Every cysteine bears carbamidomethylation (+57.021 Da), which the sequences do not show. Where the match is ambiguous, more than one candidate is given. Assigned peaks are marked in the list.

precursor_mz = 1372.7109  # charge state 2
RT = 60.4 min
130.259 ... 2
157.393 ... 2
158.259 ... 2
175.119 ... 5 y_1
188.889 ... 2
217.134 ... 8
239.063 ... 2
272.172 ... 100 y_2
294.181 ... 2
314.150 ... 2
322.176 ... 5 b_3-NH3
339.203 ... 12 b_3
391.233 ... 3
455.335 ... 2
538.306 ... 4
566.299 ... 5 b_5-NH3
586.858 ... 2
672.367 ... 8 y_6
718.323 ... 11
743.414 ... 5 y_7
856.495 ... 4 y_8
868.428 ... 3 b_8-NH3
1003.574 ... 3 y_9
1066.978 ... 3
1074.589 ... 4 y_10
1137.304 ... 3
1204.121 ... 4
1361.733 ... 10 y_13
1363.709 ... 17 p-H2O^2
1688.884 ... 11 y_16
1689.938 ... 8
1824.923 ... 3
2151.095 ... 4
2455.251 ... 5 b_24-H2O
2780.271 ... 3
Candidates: {"QPIPFSQSGNPVMSTVAFLASVVDPR": "90%"}
Molecular formula: C123H194N32O37S
Error: +2.5 ppm
Intensity explained: 74%
Species: Homo sapiens
Stretches of unproven order: Q1-I3, P4-N10, P11-M13, S14-V16, S21-D24

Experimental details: Organism: Homo sapiens. How were the ions fragmented? By HCD.